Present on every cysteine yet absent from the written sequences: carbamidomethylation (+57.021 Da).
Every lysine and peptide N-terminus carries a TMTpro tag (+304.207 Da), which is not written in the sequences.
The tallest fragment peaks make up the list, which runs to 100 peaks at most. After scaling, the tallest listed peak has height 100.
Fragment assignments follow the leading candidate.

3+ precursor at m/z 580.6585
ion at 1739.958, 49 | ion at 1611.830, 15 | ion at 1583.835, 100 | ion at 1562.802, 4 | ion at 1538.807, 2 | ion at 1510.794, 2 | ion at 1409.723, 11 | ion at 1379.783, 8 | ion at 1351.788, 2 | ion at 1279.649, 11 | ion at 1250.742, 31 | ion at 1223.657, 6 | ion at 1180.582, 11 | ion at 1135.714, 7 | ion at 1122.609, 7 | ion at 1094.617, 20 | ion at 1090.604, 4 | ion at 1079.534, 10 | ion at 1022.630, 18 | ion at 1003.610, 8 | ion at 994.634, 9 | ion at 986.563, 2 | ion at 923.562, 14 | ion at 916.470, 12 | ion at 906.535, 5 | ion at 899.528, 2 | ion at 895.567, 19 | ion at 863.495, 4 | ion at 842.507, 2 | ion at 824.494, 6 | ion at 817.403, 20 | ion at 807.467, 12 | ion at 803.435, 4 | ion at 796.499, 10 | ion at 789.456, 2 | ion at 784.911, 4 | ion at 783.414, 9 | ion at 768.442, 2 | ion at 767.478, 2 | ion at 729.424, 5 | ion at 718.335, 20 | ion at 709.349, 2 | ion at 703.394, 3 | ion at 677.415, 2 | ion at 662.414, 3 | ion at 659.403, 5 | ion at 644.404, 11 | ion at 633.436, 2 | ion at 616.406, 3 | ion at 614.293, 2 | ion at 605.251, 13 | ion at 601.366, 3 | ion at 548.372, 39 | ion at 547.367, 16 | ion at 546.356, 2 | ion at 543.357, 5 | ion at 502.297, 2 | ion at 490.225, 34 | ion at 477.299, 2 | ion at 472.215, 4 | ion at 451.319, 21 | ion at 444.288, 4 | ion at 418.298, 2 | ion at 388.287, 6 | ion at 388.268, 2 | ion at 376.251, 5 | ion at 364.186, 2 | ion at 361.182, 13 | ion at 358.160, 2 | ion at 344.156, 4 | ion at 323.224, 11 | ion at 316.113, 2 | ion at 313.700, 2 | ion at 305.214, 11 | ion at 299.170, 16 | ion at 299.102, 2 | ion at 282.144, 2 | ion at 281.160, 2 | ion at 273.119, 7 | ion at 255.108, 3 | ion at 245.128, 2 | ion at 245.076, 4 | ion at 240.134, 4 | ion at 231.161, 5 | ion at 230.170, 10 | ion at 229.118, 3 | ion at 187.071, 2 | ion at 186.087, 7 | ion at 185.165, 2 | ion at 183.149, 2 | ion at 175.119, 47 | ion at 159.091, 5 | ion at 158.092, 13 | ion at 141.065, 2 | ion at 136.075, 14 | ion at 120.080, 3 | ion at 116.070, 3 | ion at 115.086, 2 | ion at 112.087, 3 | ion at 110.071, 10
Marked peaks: 175.12 (y1 +R), 361.18 (y3 +AD), 490.23 (y4 +E), 605.25 (y5 +D), 718.34 (y6 +L), 817.40 (y7 +V), 916.47 (y8 +V), 1079.53 (y9 +Y), 1180.58 (y10 +T), 1279.65 (y11 +V), 231.16 (b1++ +R), 824.49 (b4 +VTY), 923.56 (b5 +V), 1022.63 (b6 +V), 1135.71 (b7 +L), 1250.74 (b8 +D), 1379.78 (b9 +E), 158.09 (y1-NH3), 273.12 (y2-NH3), 344.16 (y3-NH3), 472.22 (y4-H2O), 543.36 (b2-NH3), 644.40 (b3-NH3), 807.47 (b4-NH3), 906.54 (b5-NH3), 633.44 (a3), 796.50 (a4), 895.57 (a5), 994.63 (a6), 1351.79 (a9), 1739.96 (prec), 187.07 (AD internal), 229.12 (LD internal), 245.08 (DE internal), 316.11 (DEA internal), 358.16 (LDE internal), 364.19 (VTY internal), 112.09 (immonium R-NH3), 136.08 (immonium Y), 305.21 (tag ion)
ID: RVTYVVLDEADR 0.99
Formula: C70[13C]7H127N19[15N]2O24 | Explained intensity: 52% | Bond coverage: 10 of 11 | Source protein: Probable ATP-dependent RNA helicase DDX46 (Ddx46, Q569Z5) | Organism: Mus musculus | Precursor neutral mass: 1738.954 Da | Order not shown by the fragments: A10-D11

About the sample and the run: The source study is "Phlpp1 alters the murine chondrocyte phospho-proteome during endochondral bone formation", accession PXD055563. Organism: Mus musculus. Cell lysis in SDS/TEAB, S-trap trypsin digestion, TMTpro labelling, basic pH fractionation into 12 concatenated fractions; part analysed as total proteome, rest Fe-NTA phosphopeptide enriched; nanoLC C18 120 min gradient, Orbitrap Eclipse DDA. Protease: trypsin.